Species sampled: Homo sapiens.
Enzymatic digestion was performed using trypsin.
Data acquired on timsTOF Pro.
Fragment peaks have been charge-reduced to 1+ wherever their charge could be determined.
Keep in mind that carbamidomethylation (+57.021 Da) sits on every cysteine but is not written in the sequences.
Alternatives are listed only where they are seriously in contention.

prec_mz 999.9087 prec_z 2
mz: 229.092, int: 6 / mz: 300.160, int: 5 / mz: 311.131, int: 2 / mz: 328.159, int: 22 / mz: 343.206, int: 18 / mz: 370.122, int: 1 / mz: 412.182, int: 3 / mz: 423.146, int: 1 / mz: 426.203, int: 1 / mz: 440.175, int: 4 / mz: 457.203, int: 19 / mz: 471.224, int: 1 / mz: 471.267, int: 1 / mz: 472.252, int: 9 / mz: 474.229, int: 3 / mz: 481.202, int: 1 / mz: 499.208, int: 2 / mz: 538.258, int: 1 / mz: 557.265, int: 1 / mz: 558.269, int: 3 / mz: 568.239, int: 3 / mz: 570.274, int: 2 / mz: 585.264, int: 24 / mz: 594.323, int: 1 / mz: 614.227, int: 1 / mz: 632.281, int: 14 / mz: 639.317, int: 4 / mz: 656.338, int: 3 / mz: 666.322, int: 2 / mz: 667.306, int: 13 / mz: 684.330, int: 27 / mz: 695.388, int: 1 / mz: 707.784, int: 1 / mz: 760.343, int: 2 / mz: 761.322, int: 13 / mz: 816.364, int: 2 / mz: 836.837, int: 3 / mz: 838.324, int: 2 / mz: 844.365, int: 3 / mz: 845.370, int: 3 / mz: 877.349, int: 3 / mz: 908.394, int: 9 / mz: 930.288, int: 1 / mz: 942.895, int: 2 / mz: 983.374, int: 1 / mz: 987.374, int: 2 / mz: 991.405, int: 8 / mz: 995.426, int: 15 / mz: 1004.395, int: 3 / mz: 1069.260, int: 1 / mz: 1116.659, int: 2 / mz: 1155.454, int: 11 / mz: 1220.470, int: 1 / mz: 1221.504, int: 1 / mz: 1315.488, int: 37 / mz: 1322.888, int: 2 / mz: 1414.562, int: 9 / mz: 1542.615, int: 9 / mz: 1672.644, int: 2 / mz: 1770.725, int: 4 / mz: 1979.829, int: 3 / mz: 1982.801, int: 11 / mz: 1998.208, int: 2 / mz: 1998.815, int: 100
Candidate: NNVEQVCCSFECQ(+0.98)PAR
How sure: 99%
Other contenders: none found
PTMs: deamidation on Q13 | Precursor error: -0.1 ppm | Backbone bonds with an ion: 13 of 15 | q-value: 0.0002 | From protein: Collagen alpha-1(VI) chain (COL6A1, P12109) | Residues: 241-256 | Neutral mass: 1997.803 Da
Peak assignments:
229.092  b2
311.131  b3-NH3
328.159  b3
343.206  y3
440.175  b4-NH3
457.203  b4
471.224  internal NVEQ
472.252  y4
557.265  a5
568.239  b5-NH3
585.264  b5
632.281  y5
656.338  a6
666.322  b6-H2O
667.306  b6-NH3
684.330  b6
707.784  y11^2
761.322  y6
816.364  a7
844.365  b7
877.349  y14-NH3^2
908.394  y7
942.895  y15^2
987.374  b8-NH3
991.405  precursor-NH3^2
995.426  y8
1004.395  b8
1155.454  y9
1220.470  b10-H2O
1315.488  y10
1414.562  y11
1542.615  y12
1770.725  y14
1998.815  precursor